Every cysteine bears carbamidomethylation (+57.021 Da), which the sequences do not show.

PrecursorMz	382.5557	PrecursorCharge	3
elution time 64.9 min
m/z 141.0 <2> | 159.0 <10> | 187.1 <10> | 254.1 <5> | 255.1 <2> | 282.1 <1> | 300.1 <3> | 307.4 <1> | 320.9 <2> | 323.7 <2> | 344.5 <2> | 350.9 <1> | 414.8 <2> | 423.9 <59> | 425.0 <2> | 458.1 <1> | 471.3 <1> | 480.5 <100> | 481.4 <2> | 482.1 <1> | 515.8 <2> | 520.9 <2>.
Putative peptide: DAISLTREKL
Assignment confidence: fairly confident, 90%
Calculated monoisotopic mass: 1144.6452 Da
From protein: Uroporphyrinogen decarboxylase (hem12, Q9USJ5)
Residues: 129-138
Precursor neutral mass: 1144.645 Da
Stretches of unproven order: D1-A2, L5-L10
Peak labels: 159.0 a2 | 187.1 b2 | 254.1 y6(3+) | 300.1 b3 | 414.8 y7-18(2+) | 423.9 y7(2+) | 480.5 y8(2+)

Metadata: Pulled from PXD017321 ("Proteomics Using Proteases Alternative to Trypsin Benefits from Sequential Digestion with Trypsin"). Taxonomy: Schizosaccharomyces pombe OY26. Experimental condition: strain: oy26; material: whole cell lysate; extract: in-gel digest with AspN. The digesting enzyme was Asp-N. Instrument and fragmentation method: LTQ Orbitrap Elite, CID. The fragment scans are low resolution (about ±0.5 m/z).